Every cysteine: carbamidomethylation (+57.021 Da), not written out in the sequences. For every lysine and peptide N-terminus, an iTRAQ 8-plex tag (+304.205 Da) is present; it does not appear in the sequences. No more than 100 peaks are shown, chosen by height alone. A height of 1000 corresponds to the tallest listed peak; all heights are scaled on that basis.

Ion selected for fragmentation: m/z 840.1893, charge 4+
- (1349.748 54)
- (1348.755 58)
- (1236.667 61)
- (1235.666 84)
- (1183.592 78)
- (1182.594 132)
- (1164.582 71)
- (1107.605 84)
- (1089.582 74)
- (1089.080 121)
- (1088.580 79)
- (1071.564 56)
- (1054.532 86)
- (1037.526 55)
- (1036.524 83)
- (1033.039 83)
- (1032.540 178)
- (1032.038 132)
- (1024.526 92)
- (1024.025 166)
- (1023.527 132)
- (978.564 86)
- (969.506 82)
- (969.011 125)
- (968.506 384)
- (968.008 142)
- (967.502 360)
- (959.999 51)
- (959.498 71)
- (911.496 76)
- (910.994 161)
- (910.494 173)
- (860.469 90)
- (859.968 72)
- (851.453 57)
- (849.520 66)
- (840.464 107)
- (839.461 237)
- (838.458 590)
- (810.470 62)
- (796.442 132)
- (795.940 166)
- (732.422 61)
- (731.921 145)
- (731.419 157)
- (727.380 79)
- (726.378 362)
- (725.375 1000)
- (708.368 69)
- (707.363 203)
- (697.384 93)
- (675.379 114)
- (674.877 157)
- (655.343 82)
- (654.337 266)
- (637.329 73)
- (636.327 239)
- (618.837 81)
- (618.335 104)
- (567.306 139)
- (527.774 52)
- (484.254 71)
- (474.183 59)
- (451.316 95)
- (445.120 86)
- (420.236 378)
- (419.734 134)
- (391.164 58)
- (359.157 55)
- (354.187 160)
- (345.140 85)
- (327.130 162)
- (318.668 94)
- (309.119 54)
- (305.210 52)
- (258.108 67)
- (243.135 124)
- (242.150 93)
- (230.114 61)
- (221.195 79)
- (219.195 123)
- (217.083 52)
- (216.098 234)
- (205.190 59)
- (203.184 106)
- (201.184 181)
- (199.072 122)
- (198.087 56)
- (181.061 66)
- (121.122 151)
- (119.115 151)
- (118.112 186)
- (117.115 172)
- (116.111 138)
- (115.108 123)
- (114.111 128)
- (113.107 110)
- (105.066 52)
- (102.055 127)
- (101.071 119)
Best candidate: DFSALESQLQDTQELLQEENRQK [firm]
Intensity explained: 87%; Backbone bonds with an ion: 19 of 22; From protein: Myosin-9 (Myh9, Q62812); Location: 1302-1324; Neutral mass: 3356.728 Da; Residues whose order the peaks leave open: Q10-D11, N20-Q22
Peak annotations: 451.316: y1, 849.520: y4, 978.564: y5, 1107.605: y6, 1235.666: y7, 618.335: y7 2+, 1348.755: y8, 674.877: y8 2+, 731.419: y9 2+, 795.940: y10 2+, 859.968: y11 2+, 910.494: y12 2+, 1032.038: y14 2+, 1088.580: y15 2+, 420.236: b1, 567.306: b2, 654.337: b3, 725.375: b4, 838.458: b5, 967.502: b6, 1054.532: b7, 1182.594: b8, 851.453: y11-NH3 2+, 959.498: y13-NH3 2+, 1023.527: y14-NH3 2+, 636.327: b3-H2O, 707.363: b4-H2O, 1036.524: b7-H2O, 1164.582: b8-H2O, 697.384: a4, 810.470: a5, 198.087: int(SQ-H2O), 199.072: int(ES-H2O), 216.098: int(SQ), 217.083: int(ES), 230.114: int(TQ), 242.150: int(QL), 243.135: int(LE), 258.108: int(QE), 327.130: int(ESQ-H2O), 345.140: int(ESQ), 359.157: int(TQE), 474.183: int(DTQE), 101.071: imm(Q), 102.055: imm(E), 305.210: whole tag, 113.107: reporter ion, 114.111: reporter ion, 115.108: reporter ion, 116.111: reporter ion, 117.115: reporter ion, 118.112: reporter ion, 119.115: reporter ion, 121.122: reporter ion, 618.837: y7 2+ M+1, 637.329: b3-H2O M+1, 655.343: b3 M+1, 675.379: y8 2+ M+1, 708.368: b4-H2O M+1, 726.378: b4 M+1, 727.380: b4 M+2, 731.921: y9 2+ M+1, 732.422: y9 2+ M+2, 796.442: y10 2+ M+1, 839.461: b5 M+1, 840.464: b5 M+2, 860.469: y11 2+ M+1, 910.994: y12 2+ M+1, 911.496: y12 2+ M+2, 959.999: y13-NH3 2+ M+1, 968.506: b6 M+1, 969.506: b6 M+2, 1024.025: y14-NH3 2+ M+1, 1024.526: y14-NH3 2+ M+2, 1032.540: y14 2+ M+1, 1033.039: y14 2+ M+2, 1037.526: b7-H2O M+1, 1089.080: y15 2+ M+1, 1089.582: y15 2+ M+2, 1183.592: b8 M+1, 1236.667: y7 M+1, 1349.748: y8 M+1

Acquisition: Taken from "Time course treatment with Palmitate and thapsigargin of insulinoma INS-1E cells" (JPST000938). The biological material was derived from Rattus rattus. Experimental condition: material: INS-1E insulinoma cells; strain: INS-1E. Cleaved with trypsin. Fragmentation by HCD; spectra measured on LTQ Orbitrap Velos.